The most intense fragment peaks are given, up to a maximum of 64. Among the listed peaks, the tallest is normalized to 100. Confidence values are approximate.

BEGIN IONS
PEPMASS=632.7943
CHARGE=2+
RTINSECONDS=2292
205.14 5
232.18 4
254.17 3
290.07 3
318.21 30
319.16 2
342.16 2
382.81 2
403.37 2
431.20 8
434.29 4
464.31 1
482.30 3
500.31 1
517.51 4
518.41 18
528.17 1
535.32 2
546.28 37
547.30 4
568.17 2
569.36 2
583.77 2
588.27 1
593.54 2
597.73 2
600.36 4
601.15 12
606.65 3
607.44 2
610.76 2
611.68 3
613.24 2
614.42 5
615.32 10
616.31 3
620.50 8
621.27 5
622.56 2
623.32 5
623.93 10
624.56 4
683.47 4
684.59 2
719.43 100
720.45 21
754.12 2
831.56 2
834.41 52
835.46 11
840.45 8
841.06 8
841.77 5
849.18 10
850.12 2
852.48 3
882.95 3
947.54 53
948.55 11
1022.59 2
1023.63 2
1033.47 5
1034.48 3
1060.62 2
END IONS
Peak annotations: 205.14 is b2, 232.18 is y2, 318.21 is b3, 403.37 is a4, 431.20 is b4, 434.29 is y4, 518.41 is a5, 535.32 is y5, 546.28 is b5, 547.30 is b5 iso1, 615.32 is a6, 623.93 is prec-18^2, 719.43 is y7, 720.45 is y7 iso1, 831.56 is b8, 834.41 is y8, 835.46 is y8 iso1, 947.54 is y9, 948.55 is y9 iso1, 1033.47 is b10, 1034.48 is b10 iso1, 1060.62 is y10
Peptide candidates:
* M(ox)GLLDPSTSDGR 0.99
Calculated monoisotopic mass: 1263.5765 Da
Error: -2.0 ppm
Share of listed intensity explained: 73%
Bonds covered: 7 of 11
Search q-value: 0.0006

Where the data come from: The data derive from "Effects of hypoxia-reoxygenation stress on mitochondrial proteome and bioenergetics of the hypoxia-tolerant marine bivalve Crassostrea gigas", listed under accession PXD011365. The sample comes from Magallana gigas. The sample: material: gill mitochondria. Proteolytic enzyme: trypsin. The method of fragmentation was CID. Fragment tolerance: 0.5 m/z.